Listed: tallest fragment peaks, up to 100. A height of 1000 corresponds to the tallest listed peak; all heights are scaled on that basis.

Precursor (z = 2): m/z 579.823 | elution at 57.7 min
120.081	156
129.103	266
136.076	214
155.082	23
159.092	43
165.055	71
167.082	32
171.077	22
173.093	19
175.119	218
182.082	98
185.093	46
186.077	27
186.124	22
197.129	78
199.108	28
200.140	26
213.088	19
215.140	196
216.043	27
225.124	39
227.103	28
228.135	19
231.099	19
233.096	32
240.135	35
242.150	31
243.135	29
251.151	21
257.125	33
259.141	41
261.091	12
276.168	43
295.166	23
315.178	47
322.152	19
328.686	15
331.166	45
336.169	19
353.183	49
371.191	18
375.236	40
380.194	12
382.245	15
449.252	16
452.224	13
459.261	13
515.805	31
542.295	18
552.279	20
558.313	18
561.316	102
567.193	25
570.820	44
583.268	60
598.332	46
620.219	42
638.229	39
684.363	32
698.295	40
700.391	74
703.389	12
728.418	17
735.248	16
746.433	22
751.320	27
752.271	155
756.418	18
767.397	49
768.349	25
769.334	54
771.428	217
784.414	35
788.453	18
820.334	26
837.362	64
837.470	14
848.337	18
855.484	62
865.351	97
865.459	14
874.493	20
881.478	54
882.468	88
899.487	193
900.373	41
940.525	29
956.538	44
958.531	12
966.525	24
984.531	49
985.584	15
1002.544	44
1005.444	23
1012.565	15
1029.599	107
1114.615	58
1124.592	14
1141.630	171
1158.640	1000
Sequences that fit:
* ELQARWVTR (0.99)
Mods: none | Monoisotopic mass: 1157.6305 Da | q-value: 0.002 | Residues whose order the peaks leave open: A4-R5
Ion assignments: 159.092 imm. W, 175.119 y1, 215.140 a2, 225.124 b2-H2O, 243.135 b2, 259.141 y2-NH3, 276.168 y2, 353.183 b3-H2O, 371.191 b3, 375.236 y3, 561.316 y4, 570.820 precursor-H2O^2, 598.332 b5, 700.391 y5-NH3, 756.418 a6, 771.428 y6-NH3, 784.414 b6, 788.453 y6, 899.487 y7-NH3, 956.538 a8, 966.525 b8-H2O, 984.531 b8, 1012.565 y8-NH3, 1029.599 y8, 1158.640 precursor

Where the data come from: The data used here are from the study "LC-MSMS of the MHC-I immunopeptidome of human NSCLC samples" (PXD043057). organism=Homo sapiens. Data were acquired on peptides that had not been treated with a protease. The instrument used was orbitrap.